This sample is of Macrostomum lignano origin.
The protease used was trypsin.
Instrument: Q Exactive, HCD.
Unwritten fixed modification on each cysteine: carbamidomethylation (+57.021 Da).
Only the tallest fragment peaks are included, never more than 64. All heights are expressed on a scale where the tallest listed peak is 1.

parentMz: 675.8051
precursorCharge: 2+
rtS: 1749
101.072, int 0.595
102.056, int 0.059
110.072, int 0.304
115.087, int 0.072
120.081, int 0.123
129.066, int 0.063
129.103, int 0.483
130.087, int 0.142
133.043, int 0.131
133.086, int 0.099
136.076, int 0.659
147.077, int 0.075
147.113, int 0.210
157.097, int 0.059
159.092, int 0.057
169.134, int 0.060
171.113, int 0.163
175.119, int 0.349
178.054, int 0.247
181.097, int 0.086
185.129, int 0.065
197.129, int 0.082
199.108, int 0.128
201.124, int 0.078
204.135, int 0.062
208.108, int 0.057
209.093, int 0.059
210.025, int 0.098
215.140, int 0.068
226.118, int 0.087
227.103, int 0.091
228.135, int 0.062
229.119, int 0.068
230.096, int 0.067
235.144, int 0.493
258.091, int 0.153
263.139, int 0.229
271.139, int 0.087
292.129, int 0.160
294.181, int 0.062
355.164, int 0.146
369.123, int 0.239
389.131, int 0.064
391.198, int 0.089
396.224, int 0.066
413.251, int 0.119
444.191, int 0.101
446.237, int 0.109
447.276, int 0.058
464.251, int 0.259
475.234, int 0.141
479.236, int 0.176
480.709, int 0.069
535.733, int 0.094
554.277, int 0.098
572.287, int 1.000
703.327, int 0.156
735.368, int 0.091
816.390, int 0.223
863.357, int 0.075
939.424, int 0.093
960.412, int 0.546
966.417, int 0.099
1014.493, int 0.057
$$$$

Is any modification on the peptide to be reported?
No, there is none to report.

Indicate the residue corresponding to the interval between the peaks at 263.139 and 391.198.
The step is 128.059; glutamine (Q) has residue mass 128.059 and matches it.

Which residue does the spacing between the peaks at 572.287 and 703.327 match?
Gap: 131.040 | Match: methionine (M) | Residue mass: 131.040

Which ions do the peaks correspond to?
m/z 147.113: y1+
m/z 475.234: y4+
m/z 572.287: y5+
m/z 703.327: y6+
m/z 863.357: y7+
m/z 960.412: y8+
m/z 480.709: y8++
m/z 263.139: b2+
m/z 391.198: b3+
m/z 129.103: y1-H2O+
m/z 130.087: y1-NH3+
m/z 201.124: y2-NH3+
m/z 235.144: a2+
m/z 389.131: int(PCM)
m/z 101.072: immonium Q
m/z 133.043: immonium C(cam)
m/z 136.076: immonium Y

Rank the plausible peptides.
VYQPCMPPCAK, 0.99

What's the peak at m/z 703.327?
At m/z 703.327 the ion is y6+, which denotes the last 6 residues (MPPCAK), charge 1+.

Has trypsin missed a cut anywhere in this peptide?
No.

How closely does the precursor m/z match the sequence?
Theoretical m/z 675.8038; mass error +1.9 ppm.